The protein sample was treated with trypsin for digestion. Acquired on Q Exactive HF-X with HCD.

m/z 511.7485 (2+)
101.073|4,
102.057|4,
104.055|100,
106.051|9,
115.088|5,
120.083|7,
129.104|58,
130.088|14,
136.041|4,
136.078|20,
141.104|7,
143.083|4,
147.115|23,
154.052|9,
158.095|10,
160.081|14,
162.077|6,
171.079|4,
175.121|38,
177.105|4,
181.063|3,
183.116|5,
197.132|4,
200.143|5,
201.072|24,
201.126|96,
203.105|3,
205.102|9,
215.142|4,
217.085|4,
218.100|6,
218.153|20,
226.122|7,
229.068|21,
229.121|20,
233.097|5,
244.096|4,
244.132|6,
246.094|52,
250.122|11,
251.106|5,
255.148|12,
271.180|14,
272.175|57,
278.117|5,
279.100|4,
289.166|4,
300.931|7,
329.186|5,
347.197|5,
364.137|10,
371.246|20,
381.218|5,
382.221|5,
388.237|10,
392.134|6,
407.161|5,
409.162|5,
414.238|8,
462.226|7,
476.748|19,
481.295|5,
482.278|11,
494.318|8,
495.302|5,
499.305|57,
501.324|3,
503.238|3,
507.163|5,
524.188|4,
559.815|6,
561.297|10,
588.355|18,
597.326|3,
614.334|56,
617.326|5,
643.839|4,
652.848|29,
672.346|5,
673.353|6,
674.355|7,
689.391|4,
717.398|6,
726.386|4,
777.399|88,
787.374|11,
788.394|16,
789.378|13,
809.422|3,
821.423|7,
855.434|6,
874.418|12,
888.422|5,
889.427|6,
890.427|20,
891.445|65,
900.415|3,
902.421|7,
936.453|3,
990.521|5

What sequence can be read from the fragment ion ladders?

Given a precursor m/z of 511.7485 and a charge of 2+, the neutral mass equals 1021.482 Da.

From the C-terminus, the y series, with water plus one proton (19.018) as its origin:
y1 175.121: +156.103 = R
y2 272.175: +97.054 = P
y3 371.246: +99.071 = V
y4 499.305: +128.059 = Q
y5 614.334: +115.029 = D
y6 777.399: +163.065 = Y
y7 891.445: +114.046 = N
Step from the final y ion to the whole peptide (MH+): 131.04 = M

Reading from the N-terminal end, the b series starts at a proton (1.007):
b2 246.094: +245.087 = a gap that fits M + N (order open)
b3 409.162: +163.068 = Y
b4 524.188: +115.026 = D

Spectrum assigned to MNYDQVPR (calc. 1021.465 Da).

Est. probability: 0.99
Assigned peaks:
- imm. Q, 101.073
- imm. M, 104.055
- imm. Y, 136.078
- y1-NH3, 158.095
- y1, 175.121
- VP internal, 197.132
- a2, 218.100
- b2-NH3, 229.068
- DQ internal, 244.096
- b2, 246.094
- NY-CO internal, 250.122
- YD-CO internal, 251.106
- y2-NH3, 255.148
- y2, 272.175
- NY internal, 278.117
- YD internal, 279.100
- y3, 371.246
- b3-NH3, 392.134
- YDQ internal, 407.161
- b3, 409.162
- y4-H2O, 481.295
- y4-NH3, 482.278
- y4, 499.305
- precursor-NH3++, 503.238
- b4-NH3, 507.163
- b4, 524.188
- y5, 614.334
- y6, 777.399
- y7-NH3, 874.418
- y7, 891.445
Looks chimeric with: MTDYQSFK (2+), giving y1 147.115, b2 233.097, y3 381.218, y5 672.346, y6 787.374, y7 888.422